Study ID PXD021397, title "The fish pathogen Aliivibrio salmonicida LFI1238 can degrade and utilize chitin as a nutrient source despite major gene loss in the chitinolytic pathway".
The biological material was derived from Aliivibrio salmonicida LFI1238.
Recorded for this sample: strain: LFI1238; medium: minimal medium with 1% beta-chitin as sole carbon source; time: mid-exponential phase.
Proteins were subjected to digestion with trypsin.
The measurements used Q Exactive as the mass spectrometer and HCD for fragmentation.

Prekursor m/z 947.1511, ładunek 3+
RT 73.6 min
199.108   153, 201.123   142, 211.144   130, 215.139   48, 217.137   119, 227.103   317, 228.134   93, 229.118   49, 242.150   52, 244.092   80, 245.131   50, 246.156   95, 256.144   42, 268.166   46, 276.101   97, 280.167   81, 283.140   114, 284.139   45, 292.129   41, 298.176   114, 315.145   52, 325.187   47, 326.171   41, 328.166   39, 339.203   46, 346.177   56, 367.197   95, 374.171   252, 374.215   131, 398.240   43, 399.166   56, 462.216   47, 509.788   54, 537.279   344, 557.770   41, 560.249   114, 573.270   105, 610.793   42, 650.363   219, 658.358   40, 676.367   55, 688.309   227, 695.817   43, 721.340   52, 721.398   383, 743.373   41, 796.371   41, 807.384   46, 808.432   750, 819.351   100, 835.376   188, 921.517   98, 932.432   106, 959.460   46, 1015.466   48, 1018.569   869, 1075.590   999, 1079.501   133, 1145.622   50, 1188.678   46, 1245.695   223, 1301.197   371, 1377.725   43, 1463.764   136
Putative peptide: LMPEFWQFPTVSMGLGPISAIYQAR [0.99]
PTMs: none; Theoretical neutral mass: 2838.4237 Da; Bonds covered: 15 of 24; Source protein: Pyruvate dehydrogenase E1 component (aceE, B6ELF6); Taxon: Aliivibrio salmonicida
Explained peaks:
199.108   153 = int PT, 201.123   142 = int TV, 211.144   130 = int PI, 215.139   48 = ?, 217.137   119 = a2, 227.103   317 = int PE, 228.134   93 = int GLG, 229.118   49 = ?, 242.150   52 = ?, 244.092   80 = ?, 245.131   50 = b2, 246.156   95 = y2, 256.144   42 = ?, 268.166   46 = int LGP, 276.101   97 = int SMG, 280.167   81 = int PTV-H2O, 283.140   114 = ?, 284.139   45 = ?, 292.129   41 = int YQ, 298.176   114 = int PTV, 315.145   52 = int WQ, 325.187   47 = int GLGP, 326.171   41 = ?, 328.166   39 = int FPT-H2O, 339.203   46 = ?, 346.177   56 = int FPT, 367.197   95 = ?, 374.171   252 = int PEF, 374.215   131 = y3, 398.240   43 = ?, 399.166   56 = ?, 462.216   47 = int FWQ, 509.788   54 = y9²⁺, 537.279   344 = y4, 557.770   41 = ?, 560.249   114 = int PEFW, 573.270   105 = int PTVSMG, 610.793   42 = ?, 650.363   219 = y5, 658.358   40 = ?, 676.367   55 = ?, 688.309   227 = int PEFWQ, 695.817   43 = ?, 721.340   52 = ?, 721.398   383 = y6, 743.373   41 = ?, 796.371   41 = ?, 807.384   46 = ?, 808.432   750 = y7, 819.351   100 = ?, 835.376   188 = int PEFWQF, 921.517   98 = y8, 932.432   106 = b7, 959.460   46 = ?, 1015.466   48 = ?, 1018.569   869 = y9, 1075.590   999 = y10, 1079.501   133 = b8, 1145.622   50 = ?, 1188.678   46 = y11, 1245.695   223 = y12, 1301.197   371 = ?, 1377.725   43 = ?, 1463.764   136 = y14